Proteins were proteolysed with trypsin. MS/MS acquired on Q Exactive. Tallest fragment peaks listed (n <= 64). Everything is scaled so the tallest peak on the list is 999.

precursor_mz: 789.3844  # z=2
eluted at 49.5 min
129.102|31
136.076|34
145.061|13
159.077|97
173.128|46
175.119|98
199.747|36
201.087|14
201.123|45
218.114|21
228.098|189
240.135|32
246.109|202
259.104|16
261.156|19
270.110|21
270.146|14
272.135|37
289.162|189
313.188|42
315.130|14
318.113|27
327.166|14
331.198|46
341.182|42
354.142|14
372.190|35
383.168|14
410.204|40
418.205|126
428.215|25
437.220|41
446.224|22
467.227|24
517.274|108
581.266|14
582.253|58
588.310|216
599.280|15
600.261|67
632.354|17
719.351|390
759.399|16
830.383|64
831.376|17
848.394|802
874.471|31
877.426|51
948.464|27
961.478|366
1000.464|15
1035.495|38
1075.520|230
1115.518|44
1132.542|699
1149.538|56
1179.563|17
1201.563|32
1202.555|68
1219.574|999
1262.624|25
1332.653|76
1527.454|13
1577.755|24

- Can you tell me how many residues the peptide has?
  Number of residues: 15.

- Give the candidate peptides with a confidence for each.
  TGSLSGNIEMAVENR
Estimated probability: 99%
Other candidates: none close

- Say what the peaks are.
  internal-GS 145.061
b2 159.077
internal-SL-CO 173.128
y1 175.119
internal-SL 201.123
a3 218.114
b3-H2O 228.098
b3 246.109
internal-SGN 259.104
y2-NH3 272.135
y2 289.162
b4-H2O 341.182
internal-LSGN 372.190
y3 418.205
b5-H2O 428.215
b5 446.224
y4 517.274
y5 588.310
b7-H2O 599.280
b7-NH3 600.261
y6 719.351
y7-H2O 830.383
y7 848.394
y8 961.478
y9 1075.520
y10-NH3 1115.518
y10 1132.542
y11-H2O 1201.563
y11-NH3 1202.555
y11 1219.574
y12 1332.653
p 1577.755

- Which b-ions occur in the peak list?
  b2, b3 and b5.

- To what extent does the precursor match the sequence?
  The deviation from the calculated m/z of 789.3830 is +1.7 ppm.